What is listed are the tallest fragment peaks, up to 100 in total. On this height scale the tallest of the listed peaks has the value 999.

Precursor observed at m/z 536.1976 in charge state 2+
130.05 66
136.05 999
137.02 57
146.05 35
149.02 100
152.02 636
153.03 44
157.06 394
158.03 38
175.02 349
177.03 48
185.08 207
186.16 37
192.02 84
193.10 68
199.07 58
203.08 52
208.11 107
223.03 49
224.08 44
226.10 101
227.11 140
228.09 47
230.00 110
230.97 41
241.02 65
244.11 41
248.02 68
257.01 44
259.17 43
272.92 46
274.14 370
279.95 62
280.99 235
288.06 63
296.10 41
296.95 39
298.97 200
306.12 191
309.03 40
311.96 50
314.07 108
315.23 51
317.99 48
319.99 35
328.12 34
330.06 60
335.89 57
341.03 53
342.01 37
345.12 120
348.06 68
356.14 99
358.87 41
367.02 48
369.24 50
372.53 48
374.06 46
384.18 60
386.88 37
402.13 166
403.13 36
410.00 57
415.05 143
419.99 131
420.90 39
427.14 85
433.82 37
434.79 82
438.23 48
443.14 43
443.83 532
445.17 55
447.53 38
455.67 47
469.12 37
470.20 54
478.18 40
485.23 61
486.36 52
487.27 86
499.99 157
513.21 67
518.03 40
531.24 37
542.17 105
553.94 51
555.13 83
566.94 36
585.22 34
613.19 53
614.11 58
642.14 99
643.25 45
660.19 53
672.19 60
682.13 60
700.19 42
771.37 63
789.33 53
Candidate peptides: {"SPEEEGAVSS[Phospho]": 0.80, "SPEEEGAVS[Phospho]S": 0.20}
Source protein: Serine/arginine-rich splicing factor 2 (Srsf2, Q62093) | Location: 212-221 | Protein's organism: Mus musculus | Precursor neutral mass: 1070.381 Da
Annotation under the best match:
- 157.06: a2
- 274.14: y3-H3PO4
- 175.02: y2-H3PO4
- 185.08: b2
- 402.13: y5-H3PO4
- 499.99: y5
- 415.05: a4
- 345.12: y4-H3PO4
- 314.07: b3
- 487.27: parent-H3PO4(2+)
- 660.19: y7-H3PO4
- 789.33: y8-H3PO4
- 272.92: y2
- 700.19: b7
- 296.10: b3-H2O
- 531.24: y6-H3PO4
- 403.13: y5-H3PO4 isotope

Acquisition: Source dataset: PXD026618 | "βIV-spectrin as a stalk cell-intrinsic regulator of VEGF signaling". Sample source (organism): Mus musculus. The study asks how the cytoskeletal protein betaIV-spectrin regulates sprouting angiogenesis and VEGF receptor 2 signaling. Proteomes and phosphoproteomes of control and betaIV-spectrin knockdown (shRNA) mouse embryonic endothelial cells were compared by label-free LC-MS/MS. Conditions of this sample: material: endothelial cells; extract: phosphopeptide enrichment, TiO2. What were the spectra measured on? Orbitrap Fusion Lumos. Low-resolution MS/MS; allow 0.5 m/z on fragment masses.